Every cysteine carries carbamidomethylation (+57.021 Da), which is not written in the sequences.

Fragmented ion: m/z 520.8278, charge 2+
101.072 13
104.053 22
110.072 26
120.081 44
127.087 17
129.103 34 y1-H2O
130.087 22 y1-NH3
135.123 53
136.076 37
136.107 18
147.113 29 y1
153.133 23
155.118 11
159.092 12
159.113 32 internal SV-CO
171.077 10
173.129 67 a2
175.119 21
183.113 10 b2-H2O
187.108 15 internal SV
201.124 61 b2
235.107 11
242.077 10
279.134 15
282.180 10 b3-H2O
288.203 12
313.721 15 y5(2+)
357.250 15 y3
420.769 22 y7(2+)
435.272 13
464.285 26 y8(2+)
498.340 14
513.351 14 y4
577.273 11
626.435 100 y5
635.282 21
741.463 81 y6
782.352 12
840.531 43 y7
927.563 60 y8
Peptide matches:
  LSVDLRPLK (0.99)
PTMs: none
Molecular formula: C47H85N13O13
Theoretical neutral mass: 1039.6390 Da
Precursor error: +2.0 ppm
Intensity explained: 61%
Precursor neutral mass: 1039.641 Da

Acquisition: Origin (species): Mus musculus. Recorded for this sample: treatment: pulsed SILAC heavy lysine diet. Proteins were cut into peptides with trypsin. Dissociation method: HCD.